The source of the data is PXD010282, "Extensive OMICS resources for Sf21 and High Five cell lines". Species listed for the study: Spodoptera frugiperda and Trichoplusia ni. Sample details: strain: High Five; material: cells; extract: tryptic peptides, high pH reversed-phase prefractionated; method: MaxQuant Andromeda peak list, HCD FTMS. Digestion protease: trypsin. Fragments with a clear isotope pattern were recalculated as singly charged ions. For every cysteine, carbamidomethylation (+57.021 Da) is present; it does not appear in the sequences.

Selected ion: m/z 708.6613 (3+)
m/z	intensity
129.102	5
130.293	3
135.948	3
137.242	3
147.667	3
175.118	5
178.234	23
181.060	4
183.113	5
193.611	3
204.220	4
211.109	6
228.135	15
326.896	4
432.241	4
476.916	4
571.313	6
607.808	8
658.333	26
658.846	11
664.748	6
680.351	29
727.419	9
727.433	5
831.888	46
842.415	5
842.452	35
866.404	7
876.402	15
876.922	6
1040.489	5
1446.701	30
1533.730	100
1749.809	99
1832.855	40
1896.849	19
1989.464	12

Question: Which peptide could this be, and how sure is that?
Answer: LNM[Oxidation]SESMTSAVDDRPIGER
Estimated confidence: near certain, 99%

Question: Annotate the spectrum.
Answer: y1 (175.118); y5 (571.313); y6 (727.419); y7 (842.452); y11++ (607.808); y12++ (658.333); y13 (1446.701); y14 (1533.730); y15++ (831.888); y16 (1749.809); y17 (1896.849); b2 (228.135); y16-H2O++ (866.404); b2-NH3 (211.109)